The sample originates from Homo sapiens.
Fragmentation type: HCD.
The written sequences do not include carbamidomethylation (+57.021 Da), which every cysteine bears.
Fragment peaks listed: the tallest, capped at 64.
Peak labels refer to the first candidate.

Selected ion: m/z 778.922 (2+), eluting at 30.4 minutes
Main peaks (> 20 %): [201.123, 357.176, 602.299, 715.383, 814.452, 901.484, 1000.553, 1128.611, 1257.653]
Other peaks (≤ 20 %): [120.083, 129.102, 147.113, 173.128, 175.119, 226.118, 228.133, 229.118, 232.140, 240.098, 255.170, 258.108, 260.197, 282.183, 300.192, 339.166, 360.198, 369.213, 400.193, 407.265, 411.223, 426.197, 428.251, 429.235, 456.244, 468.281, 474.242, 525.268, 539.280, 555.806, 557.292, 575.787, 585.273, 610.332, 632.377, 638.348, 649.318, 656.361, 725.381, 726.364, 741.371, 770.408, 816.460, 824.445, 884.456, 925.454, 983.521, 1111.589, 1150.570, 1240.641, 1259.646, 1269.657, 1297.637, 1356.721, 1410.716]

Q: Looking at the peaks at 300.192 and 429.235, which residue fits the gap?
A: A gap of 129.043 fits glutamate (E), residue mass 129.043.

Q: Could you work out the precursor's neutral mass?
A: Using (m/z − 1.00728) × 2, the mass is 1555.829 Da.

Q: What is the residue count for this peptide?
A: 14 residues long.

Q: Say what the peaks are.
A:
- y1 +R, 175.119
- y2 +G, 232.140
- y3 +Q, 360.198
- y4 +N, 474.242
- y5 +Q, 602.299
- y6 +L, 715.383
- y7 +V, 814.452
- y8 +S, 901.484
- y9 +V, 1000.553
- y10 +Q, 1128.611
- y11 +E, 1257.653
- y12 +V, 1356.721
- b2 +SI, 201.123
- b3 +V, 300.192
- b4 +E, 429.235
- b5 +Q, 557.292
- b6 +V, 656.361
- y5-NH3, 585.273
- y8-NH3, 884.456
- y9-NH3, 983.521
- y10-NH3, 1111.589
- y10-H2O²⁺, 555.806
- b3-H2O, 282.183
- b4-H2O, 411.223
- b5-H2O, 539.280
- b6-H2O, 638.348
- b7-H2O, 725.381
- b7-NH3, 726.364
- b8-H2O, 824.445
- a2, 173.128
- precursor-NH3²⁺, 770.408
- QV internal, 228.133
- VE internal, 229.118
- EQ-H2O internal, 240.098
- EQ internal, 258.108
- VEQ-H2O internal, 339.166
- VEQ internal, 357.176
- SVLQ internal, 428.251
- VEQV internal, 456.244

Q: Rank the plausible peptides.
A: SIVEQVSVLQNQGR, 99%

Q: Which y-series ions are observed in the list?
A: y1, y2, y3, y4, y5, y6, y7, y8, y9, y10, y11 and y12.

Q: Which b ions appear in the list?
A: b2, b3, b4, b5 and b6.

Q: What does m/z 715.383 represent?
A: m/z 715.383 corresponds to y6, i.e. the last 6 residues (LQNQGR), charge 1+.